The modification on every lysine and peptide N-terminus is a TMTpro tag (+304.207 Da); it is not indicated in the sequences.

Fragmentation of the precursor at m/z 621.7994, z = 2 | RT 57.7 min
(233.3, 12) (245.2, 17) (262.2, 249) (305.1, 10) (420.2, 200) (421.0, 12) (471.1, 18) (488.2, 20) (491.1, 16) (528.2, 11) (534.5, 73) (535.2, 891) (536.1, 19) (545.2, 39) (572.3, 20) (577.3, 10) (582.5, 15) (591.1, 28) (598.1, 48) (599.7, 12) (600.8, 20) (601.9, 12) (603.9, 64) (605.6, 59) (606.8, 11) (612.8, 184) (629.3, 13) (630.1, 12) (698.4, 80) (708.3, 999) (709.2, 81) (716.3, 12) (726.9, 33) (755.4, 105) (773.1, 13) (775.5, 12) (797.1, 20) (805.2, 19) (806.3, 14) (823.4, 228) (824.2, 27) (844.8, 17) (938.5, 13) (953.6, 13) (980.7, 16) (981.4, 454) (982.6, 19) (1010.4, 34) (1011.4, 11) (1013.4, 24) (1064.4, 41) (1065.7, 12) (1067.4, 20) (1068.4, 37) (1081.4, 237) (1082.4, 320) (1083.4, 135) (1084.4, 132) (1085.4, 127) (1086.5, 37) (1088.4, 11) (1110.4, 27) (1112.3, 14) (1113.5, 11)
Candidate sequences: {"DDYGPESR": "firm, 99%"}
Modified residues: only the fixed ones; Formula: C46[13C]7H80N12[15N]2O20; Intensity explained: 66%; Cleavages seen: 6 of 7; Taxon: Mus musculus; Observed mass: 1241.584 Da; Residues the ladder does not order: P5-E6
Ion assignments: y2 = 262.2 | b1 = 420.2 | b1 M+1 = 421.0 | b2 = 535.2 | b2 M+1 = 536.1 | y5 = 545.2 | precursor-18^2 = 612.8 | b3 = 698.4 | y6 = 708.3 | y6 M+1 = 709.2 | b4 = 755.4 | y7 = 823.4 | y7 M+1 = 824.2 | b6 = 981.4 | b6 M+1 = 982.6 | b7 = 1068.4

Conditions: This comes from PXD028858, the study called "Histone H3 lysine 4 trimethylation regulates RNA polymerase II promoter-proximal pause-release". Organism of origin: Mus musculus. Sample details: strain: E14 embryonic stem cells, DPY30-mAID; material: cells; extract: immunoprecipitate; mixed conditions: vehicle (DMSO) 0 h and auxin 8 h; anti-RNA polymerase II and IgG control pull-downs. Proteins were digested with trypsin. Mass spectrometer Orbitrap Fusion Lumos, fragmentation CID. Fragment tolerance: 0.5 m/z.